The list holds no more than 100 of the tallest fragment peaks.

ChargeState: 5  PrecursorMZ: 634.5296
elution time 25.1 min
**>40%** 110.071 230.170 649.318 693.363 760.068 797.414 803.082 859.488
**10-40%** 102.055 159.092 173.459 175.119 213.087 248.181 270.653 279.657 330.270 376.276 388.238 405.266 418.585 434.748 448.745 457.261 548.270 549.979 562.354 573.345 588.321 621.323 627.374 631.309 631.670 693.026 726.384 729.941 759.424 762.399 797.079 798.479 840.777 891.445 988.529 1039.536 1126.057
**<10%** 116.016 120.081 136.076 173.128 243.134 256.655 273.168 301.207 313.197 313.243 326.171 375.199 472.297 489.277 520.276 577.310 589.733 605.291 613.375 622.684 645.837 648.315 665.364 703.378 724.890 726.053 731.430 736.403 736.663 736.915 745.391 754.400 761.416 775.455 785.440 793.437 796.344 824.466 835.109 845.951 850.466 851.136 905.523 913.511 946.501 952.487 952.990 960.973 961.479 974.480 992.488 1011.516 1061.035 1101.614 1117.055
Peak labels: 102.055 -> immonium E | 110.071 -> immonium H | 136.076 -> immonium Y | 159.092 -> immonium W | 175.119 -> y1 | 230.170 -> tag ion | 243.134 -> int. LE | 301.207 -> b1 | 375.199 -> y3 | 388.238 -> b2 | 520.276 -> a3 | 548.270 -> b3 | 549.979 -> y9^3 | 577.310 -> y7^2 | 588.321 -> y10^3 | 621.323 -> a4 | 631.309 -> b4-18 | 645.837 -> y8^2 | 649.318 -> b4 | 693.363 -> y12^3 | 726.384 -> y13^3 | 760.068 -> y14^3 | 762.399 -> b5 | 796.344 -> y6 | 803.082 -> y15^3 | 824.466 -> y9^2 | 840.777 -> y16^3 | 891.445 -> b6 | 946.501 -> y11^2 | 974.480 -> b7-18 | 992.488 -> b7 | 1039.536 -> y12^2
First choice: (tmt)-ASC(cam)TLETVWEDK(tmt)HK(tmt)YEEAER (confidence 99%)
Modified residues: a TMT 6/10/11-plex tag on the N-terminus, carbamidomethylation on C3, a TMT 6/10/11-plex tag on K12 and a TMT 6/10/11-plex tag on K14
Taxon: Homo sapiens

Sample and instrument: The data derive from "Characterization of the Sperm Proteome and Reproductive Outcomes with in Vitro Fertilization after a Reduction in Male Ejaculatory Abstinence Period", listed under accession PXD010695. Sampled organism(s): Homo sapiens. Sample conditions: material: sperm from semen; clinical group: normal. The protease used was trypsin. Instrument used: Orbitrap Fusion. Fragmentation used: HCD.